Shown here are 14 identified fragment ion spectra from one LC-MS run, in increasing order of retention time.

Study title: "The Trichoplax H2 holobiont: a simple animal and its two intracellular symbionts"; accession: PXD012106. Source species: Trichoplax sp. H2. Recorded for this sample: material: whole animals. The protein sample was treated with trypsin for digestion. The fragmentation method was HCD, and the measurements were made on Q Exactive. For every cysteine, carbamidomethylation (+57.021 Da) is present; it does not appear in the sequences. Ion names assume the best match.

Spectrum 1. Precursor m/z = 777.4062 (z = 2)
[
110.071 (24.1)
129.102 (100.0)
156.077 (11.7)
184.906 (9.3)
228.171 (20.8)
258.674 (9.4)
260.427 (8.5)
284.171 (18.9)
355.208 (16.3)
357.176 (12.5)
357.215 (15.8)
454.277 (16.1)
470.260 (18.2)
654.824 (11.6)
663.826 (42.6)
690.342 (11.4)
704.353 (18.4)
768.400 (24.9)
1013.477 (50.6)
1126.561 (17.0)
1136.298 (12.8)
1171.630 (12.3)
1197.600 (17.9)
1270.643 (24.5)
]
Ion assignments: 284.17: y2 +HK; 355.21: y3 +A; 454.28: y4 +V; 1013.48: y9; 1126.56: y10 +L; 1197.60: y11 +A; 663.83: y12²⁺ +E; 228.17: b2 +VK; 357.22: b3 +E; 1270.64: b12; 704.35: b13²⁺ +H; 129.10: y1-H2O; 654.82: y12-H2O²⁺; 768.40: precursor-H2O²⁺; 110.07: imm H
Peptide: VKEALGSHYDVAHK
Probability: 99%
Protein: glutathione transferase (TRIADDRAFT_38086, B3S535)

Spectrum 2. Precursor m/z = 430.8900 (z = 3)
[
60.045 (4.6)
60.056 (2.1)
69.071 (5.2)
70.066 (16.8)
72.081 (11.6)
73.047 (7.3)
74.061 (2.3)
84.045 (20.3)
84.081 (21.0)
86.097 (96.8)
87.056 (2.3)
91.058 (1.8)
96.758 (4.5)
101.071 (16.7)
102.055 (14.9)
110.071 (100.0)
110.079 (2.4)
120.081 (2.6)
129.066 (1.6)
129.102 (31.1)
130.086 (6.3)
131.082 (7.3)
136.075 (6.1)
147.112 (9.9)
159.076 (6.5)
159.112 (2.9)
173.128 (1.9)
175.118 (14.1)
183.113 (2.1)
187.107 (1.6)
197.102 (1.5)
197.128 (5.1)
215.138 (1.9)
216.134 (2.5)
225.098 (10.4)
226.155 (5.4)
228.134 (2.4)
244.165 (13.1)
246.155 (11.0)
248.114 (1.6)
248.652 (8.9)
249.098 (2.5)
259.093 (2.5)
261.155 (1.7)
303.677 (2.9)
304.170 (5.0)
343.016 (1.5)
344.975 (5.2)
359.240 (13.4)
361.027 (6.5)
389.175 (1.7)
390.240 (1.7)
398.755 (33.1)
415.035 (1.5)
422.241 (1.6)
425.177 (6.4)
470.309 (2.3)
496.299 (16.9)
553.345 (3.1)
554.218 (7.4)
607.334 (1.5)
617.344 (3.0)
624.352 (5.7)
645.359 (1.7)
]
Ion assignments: 175.12: y1 +R; 246.16: y2 +A; 359.24: y3 +I; 496.30: y4 +H; 248.65: y4²⁺; 624.35: y5 +Q; 225.10: b2 +HS; 425.18: b4 +AE; 554.22: b5 +E; 607.33: y5-NH3; 304.17: y5-NH3²⁺; 389.18: b7-H2O²⁺; 197.10: a2; 131.08: SA-CO internal; 159.08: SA internal; 259.09: EE internal; 60.05: imm S; 84.05: imm E-H2O; 86.10: imm L/I; 101.07: imm Q; 102.06: imm E; 110.07: imm H
Peptide: HSAEEIQHIAR
Probability: 99%
Protein: GST C-terminal domain-containing protein (TRIADDRAFT_28700, B3S4C6)

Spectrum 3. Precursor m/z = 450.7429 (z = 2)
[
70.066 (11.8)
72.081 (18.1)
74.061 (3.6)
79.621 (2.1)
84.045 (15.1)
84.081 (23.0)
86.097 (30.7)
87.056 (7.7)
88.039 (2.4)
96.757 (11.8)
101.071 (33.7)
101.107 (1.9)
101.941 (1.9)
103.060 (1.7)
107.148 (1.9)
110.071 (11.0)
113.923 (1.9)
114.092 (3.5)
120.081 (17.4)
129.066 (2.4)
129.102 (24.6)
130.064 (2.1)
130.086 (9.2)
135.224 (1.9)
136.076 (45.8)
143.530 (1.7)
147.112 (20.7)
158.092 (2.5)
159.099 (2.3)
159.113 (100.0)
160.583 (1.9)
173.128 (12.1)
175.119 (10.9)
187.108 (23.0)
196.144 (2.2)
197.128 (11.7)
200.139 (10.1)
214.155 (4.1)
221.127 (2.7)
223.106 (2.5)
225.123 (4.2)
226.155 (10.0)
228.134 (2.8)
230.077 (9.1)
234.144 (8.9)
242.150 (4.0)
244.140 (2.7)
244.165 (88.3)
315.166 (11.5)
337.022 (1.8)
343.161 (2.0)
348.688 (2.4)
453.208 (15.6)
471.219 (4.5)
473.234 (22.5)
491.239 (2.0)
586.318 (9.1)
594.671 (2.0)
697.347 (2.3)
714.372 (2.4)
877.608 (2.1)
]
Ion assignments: 147.11: y1 +K; 244.17: y2 +P; 473.23: y5 +GGD; 586.32: y6 +I; 714.37: y7 +Q; 187.11: b2 +SV; 315.17: b3 +Q; 129.10: y1-H2O; 130.09: y1-NH3; 226.16: y2-H2O; 697.35: y7-NH3; 348.69: y7-H2O²⁺; 159.11: a2; 200.14: VQ-CO internal; 214.16: QI-CO internal; 228.13: VQ internal; 230.08: GGD internal; 242.15: QI internal; 343.16: IGGD internal; 70.07: imm P; 72.08: imm V; 84.05: imm Q-NH3; 84.08: imm K-NH3; 86.10: imm L/I; 88.04: imm D; 101.07: imm Q; 101.11: imm K
Peptide: SVQIGGDPK
Probability: 99%
Protein: Uncharacterized protein (TRIADDRAFT_57716, B3S079)

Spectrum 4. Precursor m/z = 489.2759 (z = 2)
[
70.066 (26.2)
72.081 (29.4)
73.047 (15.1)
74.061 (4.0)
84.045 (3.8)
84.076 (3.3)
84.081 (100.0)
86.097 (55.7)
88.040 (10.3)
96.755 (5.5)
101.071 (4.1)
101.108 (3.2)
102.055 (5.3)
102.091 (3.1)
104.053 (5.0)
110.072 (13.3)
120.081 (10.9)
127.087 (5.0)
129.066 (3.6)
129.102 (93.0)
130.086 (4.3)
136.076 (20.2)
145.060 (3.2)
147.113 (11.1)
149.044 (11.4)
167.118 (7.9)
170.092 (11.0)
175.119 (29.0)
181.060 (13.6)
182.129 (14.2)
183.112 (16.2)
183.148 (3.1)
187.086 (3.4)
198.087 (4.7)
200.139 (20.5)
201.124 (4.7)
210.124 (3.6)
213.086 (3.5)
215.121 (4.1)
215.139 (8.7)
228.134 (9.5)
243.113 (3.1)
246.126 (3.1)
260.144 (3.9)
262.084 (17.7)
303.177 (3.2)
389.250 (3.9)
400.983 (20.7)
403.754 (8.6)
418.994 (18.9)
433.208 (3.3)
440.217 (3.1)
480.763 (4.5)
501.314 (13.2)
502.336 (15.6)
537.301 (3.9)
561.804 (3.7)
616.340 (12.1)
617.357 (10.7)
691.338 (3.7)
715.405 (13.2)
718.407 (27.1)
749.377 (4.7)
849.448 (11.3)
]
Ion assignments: 175.12: y1 +R; 389.25: y3 +IT; 502.34: y4 +I; 617.36: y5 +D; 718.41: y6 +T; 849.45: y7 +M; 260.14: b2 +KM; 243.11: b2-NH3; 101.11: a1; 480.76: precursor-NH3²⁺; 74.06: imm T; 84.08: imm K-NH3; 86.10: imm L/I; 88.04: imm D; 104.05: imm M
Peptide: KMTDIITR
Probability: 99%
Protein: Small ribosomal subunit protein eS1 (TRIADDRAFT_36460, B3S6Y0)

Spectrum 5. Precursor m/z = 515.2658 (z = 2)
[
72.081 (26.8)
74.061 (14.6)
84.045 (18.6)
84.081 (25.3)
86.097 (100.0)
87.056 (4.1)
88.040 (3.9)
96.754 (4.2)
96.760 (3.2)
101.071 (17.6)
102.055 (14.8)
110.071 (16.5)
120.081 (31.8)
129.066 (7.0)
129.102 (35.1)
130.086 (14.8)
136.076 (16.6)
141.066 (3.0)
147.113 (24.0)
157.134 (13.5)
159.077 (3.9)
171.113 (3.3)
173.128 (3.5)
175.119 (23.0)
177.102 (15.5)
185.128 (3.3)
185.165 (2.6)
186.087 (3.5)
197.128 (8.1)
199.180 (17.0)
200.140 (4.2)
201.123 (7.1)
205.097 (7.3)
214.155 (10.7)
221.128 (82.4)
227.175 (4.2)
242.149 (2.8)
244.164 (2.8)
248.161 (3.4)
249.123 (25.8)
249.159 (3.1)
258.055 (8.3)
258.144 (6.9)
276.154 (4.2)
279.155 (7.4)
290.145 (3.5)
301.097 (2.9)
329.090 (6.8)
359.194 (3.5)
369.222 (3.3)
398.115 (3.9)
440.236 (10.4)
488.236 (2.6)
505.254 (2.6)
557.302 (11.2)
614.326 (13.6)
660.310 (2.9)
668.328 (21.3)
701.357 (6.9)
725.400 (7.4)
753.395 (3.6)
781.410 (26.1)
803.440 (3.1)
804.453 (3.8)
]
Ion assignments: 147.11: y1 +K; 248.16: y2 +T; 668.33: y5 +YQE; 781.41: y6 +L; 249.12: b2 +TF; 129.10: y1-H2O; 130.09: y1-NH3; 359.19: y3-H2O; 488.24: y4-NH3; 74.06: a1; 221.13: a2; 84.05: imm E-H2O; 84.08: imm K-NH3; 86.10: imm L/I; 101.07: imm Q; 102.06: imm E; 120.08: imm F; 136.08: imm Y
Peptide: TFLYQETK
Probability: 99%
Protein: fumarate hydratase (TRIADDRAFT_50429, B3S033)

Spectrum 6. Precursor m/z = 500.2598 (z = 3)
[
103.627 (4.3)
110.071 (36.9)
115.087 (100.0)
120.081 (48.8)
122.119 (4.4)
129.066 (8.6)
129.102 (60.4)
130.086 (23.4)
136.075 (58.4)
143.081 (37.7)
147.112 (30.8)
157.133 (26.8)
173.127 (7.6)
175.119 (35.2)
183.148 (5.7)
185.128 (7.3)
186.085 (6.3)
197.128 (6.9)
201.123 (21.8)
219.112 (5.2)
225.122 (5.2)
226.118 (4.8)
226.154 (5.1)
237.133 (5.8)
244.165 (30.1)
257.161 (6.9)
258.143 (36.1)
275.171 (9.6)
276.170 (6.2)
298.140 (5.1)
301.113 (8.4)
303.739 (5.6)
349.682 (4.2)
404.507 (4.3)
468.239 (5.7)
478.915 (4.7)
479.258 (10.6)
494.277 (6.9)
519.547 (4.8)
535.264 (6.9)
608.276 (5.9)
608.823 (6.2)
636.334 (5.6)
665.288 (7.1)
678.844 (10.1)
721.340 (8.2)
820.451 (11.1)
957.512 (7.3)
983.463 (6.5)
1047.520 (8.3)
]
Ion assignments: 147.11: y1 +K; 275.17: y2 +Q; 636.33: y5 +DFV; 820.45: y7 +AI; 957.51: y8 +H; 479.26: y8²⁺; 678.84: y12²⁺; 143.08: b2 +AA; 129.10: y1-H2O; 130.09: y1-NH3; 257.16: y2-H2O; 258.14: y2-NH3; 115.09: a2; 129.07: AG internal; 157.13: AI-CO internal; 185.13: AI internal; 186.09: GQ internal; 237.13: VH internal; 301.11: GQD internal; 110.07: imm H; 120.08: imm F
Peptide: AAGQDVHAIDFVQK
Probability: 90%
Protein: Clu domain-containing protein (TRIADDRAFT_28748, B3S4I9)

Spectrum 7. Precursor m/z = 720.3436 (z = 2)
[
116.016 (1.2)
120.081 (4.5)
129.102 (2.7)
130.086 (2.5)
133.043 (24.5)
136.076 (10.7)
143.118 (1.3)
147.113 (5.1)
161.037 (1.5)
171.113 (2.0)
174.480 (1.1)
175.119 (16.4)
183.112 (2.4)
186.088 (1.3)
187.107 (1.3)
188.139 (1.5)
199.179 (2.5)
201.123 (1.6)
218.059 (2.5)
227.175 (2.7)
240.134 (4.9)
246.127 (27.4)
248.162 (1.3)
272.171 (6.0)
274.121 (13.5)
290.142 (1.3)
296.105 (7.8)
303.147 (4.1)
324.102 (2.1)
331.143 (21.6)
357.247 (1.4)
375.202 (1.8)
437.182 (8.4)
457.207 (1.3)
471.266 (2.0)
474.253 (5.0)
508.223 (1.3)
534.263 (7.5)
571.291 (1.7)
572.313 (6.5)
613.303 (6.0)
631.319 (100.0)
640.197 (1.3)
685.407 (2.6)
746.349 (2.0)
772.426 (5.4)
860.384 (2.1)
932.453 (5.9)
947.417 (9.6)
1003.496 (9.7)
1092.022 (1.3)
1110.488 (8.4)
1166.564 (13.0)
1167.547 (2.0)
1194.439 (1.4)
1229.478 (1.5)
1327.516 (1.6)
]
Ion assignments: 175.12: y1 +R; 272.17: y2 +P; 471.27: y4 +AQ; 572.31: y5 +T; 685.41: y6 +L; 772.43: y7 +S; 932.45: y8 +C; 1003.50: y9 +A; 1166.56: y10 +Y; 274.12: b2 +CL; 437.18: b3 +Y; 508.22: b4 +A; 631.32: y11-H2O²⁺; 133.04: a1; 246.13: a2; 183.11: SL-H2O internal; 201.12: SL internal; 136.08: imm Y
Peptide: CLYACSLTAQPR
Probability: 99%
Protein: Tr-type G domain-containing protein (TRIADDRAFT_37398, B3RSP1)
Another precursor seems to contribute: LGCYSNDPPFDR/2 at m/z 720.81, with 171.11: b2; 331.14: b3; 534.26: y4; 746.35: y6; 860.38: y7; 947.42: y8; 1110.49: y9

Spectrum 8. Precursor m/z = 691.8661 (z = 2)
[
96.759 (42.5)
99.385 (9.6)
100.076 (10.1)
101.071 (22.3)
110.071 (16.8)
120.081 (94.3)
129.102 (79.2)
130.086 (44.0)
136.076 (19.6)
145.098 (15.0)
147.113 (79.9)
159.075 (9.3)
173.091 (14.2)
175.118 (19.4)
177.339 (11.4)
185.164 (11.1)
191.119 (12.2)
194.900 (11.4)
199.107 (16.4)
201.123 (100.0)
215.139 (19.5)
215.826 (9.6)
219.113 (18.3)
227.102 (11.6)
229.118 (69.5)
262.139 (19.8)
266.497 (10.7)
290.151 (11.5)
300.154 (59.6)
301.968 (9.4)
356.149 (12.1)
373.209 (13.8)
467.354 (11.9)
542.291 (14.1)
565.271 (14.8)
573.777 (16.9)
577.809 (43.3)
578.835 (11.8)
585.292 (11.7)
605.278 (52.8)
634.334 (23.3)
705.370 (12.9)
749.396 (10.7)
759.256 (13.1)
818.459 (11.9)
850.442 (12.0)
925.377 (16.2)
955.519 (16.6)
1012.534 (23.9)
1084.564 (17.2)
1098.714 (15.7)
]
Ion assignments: 147.11: y1 +K; 262.14: y2 +D; 634.33: y6; 705.37: y7 +A; 818.46: y8 +I; 955.52: y9 +H; 1012.53: y10 +G; 542.29: y11²⁺ +A; 577.81: y12²⁺ +A; 229.12: b2 +DL; 300.15: b3 +A; 565.27: b6 +AGH; 749.40: b8 +IA; 129.10: y1-H2O; 130.09: y1-NH3; 201.12: a2; 215.14: LT internal; 373.21: ALTS internal; 110.07: imm H
Peptide: DLAAGHIAALTSDK
Probability: 99%

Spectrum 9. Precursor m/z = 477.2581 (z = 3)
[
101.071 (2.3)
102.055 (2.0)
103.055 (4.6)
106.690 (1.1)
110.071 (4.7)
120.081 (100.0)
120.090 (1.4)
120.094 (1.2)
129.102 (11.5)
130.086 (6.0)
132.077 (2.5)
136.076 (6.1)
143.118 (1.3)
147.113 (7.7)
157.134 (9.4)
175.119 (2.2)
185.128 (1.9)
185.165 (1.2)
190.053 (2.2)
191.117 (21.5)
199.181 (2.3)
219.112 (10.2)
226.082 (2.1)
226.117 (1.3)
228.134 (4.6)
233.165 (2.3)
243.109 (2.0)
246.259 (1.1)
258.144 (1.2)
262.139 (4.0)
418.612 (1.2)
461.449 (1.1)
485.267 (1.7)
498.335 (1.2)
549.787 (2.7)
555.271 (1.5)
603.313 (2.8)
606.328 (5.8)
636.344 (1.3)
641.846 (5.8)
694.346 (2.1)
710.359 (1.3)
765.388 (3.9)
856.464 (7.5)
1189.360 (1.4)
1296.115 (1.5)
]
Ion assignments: 147.11: y1 +K; 262.14: y2 +D; 603.31: y5 +PPF; 856.46: y7 +PR; 549.79: y9²⁺ +NQ; 606.33: y10²⁺ +L; 641.85: y11²⁺ +A; 219.11: b2 +FA; 129.10: y1-H2O; 130.09: y1-NH3; 191.12: a2; 157.13: AL-CO internal; 185.13: AL internal; 226.12: QP internal; 228.13: LN internal; 243.11: NQ internal; 710.36: PRPPFD internal; 101.07: imm Q; 120.08: imm F
Peptide: FALNQPRPPFDK
Probability: 99%

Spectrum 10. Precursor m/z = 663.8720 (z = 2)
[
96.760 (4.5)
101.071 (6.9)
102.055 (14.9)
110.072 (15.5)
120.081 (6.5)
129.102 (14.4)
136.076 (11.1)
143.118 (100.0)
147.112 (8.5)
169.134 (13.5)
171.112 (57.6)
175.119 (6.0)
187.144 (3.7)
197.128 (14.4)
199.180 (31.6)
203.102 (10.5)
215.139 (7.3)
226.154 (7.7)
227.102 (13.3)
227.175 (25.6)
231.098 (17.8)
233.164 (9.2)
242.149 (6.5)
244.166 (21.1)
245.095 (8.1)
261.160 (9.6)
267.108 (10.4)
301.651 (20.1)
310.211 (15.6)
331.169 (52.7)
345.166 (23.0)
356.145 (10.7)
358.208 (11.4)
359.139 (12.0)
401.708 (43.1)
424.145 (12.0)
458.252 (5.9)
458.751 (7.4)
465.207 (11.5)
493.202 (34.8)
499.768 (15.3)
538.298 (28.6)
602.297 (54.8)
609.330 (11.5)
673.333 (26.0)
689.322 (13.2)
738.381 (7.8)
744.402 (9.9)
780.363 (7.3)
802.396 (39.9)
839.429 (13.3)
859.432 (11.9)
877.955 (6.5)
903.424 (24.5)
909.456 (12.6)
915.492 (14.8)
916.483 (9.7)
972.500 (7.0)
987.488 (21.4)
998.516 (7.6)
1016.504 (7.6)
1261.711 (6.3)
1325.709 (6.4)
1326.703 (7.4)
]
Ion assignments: 175.12: y1 +R; 744.40: y7; 859.43: y8 +D; 987.49: y10 +GA; 227.18: b2 +LL; 358.21: y3-NH3; 199.18: a2; 101.07: imm Q
Peptide: LLIGADGPQSSIR
Probability: 90%
Protein: Ubiquinone biosynthesis monooxygenase COQ6, mitochondrial (TRIADDRAFT_33826, B3SDE9)

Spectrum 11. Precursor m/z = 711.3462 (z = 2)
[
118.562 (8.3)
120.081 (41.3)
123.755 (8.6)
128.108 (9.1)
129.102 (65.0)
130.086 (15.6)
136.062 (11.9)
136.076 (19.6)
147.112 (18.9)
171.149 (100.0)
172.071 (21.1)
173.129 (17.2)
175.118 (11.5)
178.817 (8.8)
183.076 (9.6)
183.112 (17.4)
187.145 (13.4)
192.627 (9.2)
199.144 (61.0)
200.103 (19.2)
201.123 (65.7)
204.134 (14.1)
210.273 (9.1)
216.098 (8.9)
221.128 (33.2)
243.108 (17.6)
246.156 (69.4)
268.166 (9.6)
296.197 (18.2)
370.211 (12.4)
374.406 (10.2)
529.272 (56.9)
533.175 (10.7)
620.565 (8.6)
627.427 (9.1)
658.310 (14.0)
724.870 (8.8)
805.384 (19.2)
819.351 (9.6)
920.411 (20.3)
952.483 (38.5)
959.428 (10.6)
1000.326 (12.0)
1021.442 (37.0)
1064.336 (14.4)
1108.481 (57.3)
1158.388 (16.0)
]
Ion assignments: 175.12: y1 +R; 246.16: y2 +A; 529.27: y5 +PAD; 658.31: y6 +E; 805.38: y7 +F; 920.41: y8 +D; 1021.44: y9 +T; 1108.48: y10 +S; 201.12: b2 +VT; 183.11: b2-H2O; 296.20: b3-H2O; 173.13: a2; 120.08: imm F
Peptide: VTISTDFEPADAR
Probability: 99%
Protein: Aminopeptidase (TRIADDRAFT_18529, B3RHX7)

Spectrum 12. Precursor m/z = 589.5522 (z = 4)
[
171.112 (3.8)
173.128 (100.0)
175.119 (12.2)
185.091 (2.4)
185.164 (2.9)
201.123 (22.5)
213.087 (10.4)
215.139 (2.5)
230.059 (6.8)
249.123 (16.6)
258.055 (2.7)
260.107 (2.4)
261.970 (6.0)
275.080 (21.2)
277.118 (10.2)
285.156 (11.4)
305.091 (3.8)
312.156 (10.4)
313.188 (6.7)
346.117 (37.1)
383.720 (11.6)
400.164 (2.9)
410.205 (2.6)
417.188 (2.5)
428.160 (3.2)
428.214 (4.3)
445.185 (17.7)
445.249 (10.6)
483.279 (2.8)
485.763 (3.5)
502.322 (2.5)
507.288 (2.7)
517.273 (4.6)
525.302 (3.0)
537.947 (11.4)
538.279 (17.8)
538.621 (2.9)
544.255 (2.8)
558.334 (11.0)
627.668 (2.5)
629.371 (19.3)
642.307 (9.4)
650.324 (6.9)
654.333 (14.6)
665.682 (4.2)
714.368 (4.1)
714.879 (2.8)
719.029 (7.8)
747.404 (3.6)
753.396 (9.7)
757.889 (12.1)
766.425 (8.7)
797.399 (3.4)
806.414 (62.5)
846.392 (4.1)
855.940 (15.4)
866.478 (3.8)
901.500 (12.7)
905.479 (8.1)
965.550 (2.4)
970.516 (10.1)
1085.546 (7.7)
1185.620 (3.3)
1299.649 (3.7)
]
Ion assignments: 175.12: y1 +R; 445.25: y4 +NVG; 558.33: y5 +L; 629.37: y6 +A; 766.43: y7 +H; 383.72: y7²⁺; 970.52: y9 +GF; 485.76: y9²⁺; 1085.55: y10 +D; 1299.65: y12 +DV; 650.32: y12²⁺; 714.37: y13²⁺ +K; 757.89: y14²⁺ +S; 806.41: y15²⁺ +P; 537.95: y15³⁺; 855.94: y16²⁺ +V; 905.48: y17²⁺ +V; 627.67: y18³⁺ +A; 665.68: y19³⁺ +N; 719.03: y20³⁺ +C; 201.12: b2 +TV; 797.40: y15-H2O²⁺; 173.13: a2; 171.11: AV internal; 185.09: PS internal; 260.11: VC internal; 275.08: CN internal; 285.16: NAV internal; 313.19: PSK internal; 346.12: CNA internal; 428.21: PSKD internal; 445.19: VCNA internal; 642.31: PSKDVD internal; 538.28: y15³⁺+i
Peptide: TVCNAVVPSKDVDGFHALNVGR
Probability: 99%
Protein: methenyltetrahydrofolate cyclohydrolase (TRIADDRAFT_50697, B3S4R1)

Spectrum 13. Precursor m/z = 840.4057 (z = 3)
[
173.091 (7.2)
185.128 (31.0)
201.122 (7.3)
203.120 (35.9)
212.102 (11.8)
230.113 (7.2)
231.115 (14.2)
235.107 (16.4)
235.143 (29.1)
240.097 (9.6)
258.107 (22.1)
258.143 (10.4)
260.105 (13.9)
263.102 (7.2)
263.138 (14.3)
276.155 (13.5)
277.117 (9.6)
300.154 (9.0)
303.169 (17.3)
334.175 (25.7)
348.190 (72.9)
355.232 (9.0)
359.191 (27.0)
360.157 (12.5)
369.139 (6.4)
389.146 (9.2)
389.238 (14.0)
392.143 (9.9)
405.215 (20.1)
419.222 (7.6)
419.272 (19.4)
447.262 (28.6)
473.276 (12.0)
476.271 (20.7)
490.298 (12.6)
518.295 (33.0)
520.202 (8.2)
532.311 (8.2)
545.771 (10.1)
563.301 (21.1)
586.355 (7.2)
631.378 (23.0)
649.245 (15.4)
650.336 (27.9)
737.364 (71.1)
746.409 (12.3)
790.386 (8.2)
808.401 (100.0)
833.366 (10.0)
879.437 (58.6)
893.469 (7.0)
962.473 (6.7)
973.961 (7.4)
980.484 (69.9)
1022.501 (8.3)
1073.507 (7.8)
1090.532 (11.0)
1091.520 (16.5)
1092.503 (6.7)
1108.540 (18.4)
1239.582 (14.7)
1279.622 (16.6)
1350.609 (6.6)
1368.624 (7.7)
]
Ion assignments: 276.16: y2 +EK; 389.24: y3 +L; 476.27: y4 +S; 563.30: y5 +S; 650.34: y6 +S; 737.36: y7 +S; 808.40: y8 +A; 879.44: y9 +A; 980.48: y10 +T; 1108.54: y11 +Q; 1239.58: y12 +M; 1368.62: y13 +E; 185.13: b2 +LA; 348.19: b3 +Y; 447.26: b4 +V; 518.30: b5 +A; 631.38: b6 +L; 746.41: b7 +D; 893.47: b8 +F; 1279.62: b11 +EQE; 258.14: y2-H2O; 790.39: y8-H2O; 962.47: y10-H2O; 1090.53: y11-H2O; 1091.52: y11-NH3; 545.77: y11-H2O²⁺; 1350.61: y13-H2O; 490.30: a5; 173.09: TA internal; 201.12: SL internal; 212.10: QT-H2O internal; 230.11: QT internal; 235.11: AY internal; 235.14: YV-CO internal; 240.10: EQ-H2O internal; 258.11: EQ internal; 260.11: MQ internal; 263.10: DF internal; 263.14: YV internal; 277.12: FE internal; 300.15: ALD internal; 334.18: AYV internal; 389.15: QEM internal; 392.14: DFE internal; 520.20: DFEQ internal
Peptide: LAYVALDFEQEMQTAASSSSLEK isolated at M+1
Probability: 90%

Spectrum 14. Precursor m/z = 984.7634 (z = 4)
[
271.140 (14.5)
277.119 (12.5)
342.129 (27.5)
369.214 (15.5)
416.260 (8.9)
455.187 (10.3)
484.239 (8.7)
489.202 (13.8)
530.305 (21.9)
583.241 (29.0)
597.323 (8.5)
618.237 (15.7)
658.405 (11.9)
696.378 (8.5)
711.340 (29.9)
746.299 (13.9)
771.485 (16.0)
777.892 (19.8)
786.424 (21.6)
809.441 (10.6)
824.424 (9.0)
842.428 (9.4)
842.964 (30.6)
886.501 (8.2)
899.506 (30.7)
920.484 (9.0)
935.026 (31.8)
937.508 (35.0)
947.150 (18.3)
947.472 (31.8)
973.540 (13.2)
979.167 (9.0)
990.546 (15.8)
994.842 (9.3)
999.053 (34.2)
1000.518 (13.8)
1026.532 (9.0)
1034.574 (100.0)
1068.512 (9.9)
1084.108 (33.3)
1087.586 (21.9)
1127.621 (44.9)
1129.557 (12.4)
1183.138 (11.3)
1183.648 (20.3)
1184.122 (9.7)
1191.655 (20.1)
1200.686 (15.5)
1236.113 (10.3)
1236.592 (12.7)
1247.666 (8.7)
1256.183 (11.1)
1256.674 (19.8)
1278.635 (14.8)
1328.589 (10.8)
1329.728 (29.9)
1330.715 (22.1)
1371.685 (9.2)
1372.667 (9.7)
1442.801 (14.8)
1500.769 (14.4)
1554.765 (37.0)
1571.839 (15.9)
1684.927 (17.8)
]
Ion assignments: 416.26: y3 +QLR; 530.31: y4 +N; 658.41: y5 +K; 771.49: y6 +L; 886.50: y7 +D; 973.54: y8 +S; 1087.59: y9 +N; 1200.69: y10 +L; 1329.73: y11 +E; 1442.80: y12 +L; 1571.84: y13 +E; 786.42: y13²⁺; 1684.93: y14 +L; 842.96: y14²⁺; 899.51: y15²⁺ +I; 935.03: y16²⁺ +A; 999.05: y17²⁺ +Q; 1084.11: y19²⁺ +VA; 1127.62: y20²⁺ +S; 1191.66: y21²⁺ +Q; 1256.18: y22²⁺ +E; 1000.52: y26³⁺; 809.44: b7; 937.51: b8 +Q; 1034.57: b9 +P; 1278.64: b11 +DE; 1554.77: b13 +FE; 1183.65: y10-NH3; 990.55: y17-NH3²⁺; 1183.14: y21-NH3²⁺; 1247.67: y22-NH3²⁺; 920.48: b8-NH3; 271.14: AQA internal; 277.12: EF internal; 342.13: PDE internal; 455.19: PNNE internal; 489.20: PDEF internal; 618.24: PDEFE internal; 746.30: PDEFEQ internal
Peptide: ILKPNNEQPDEFEQSVAQAILELELNSDLKNQLR
Probability: 99%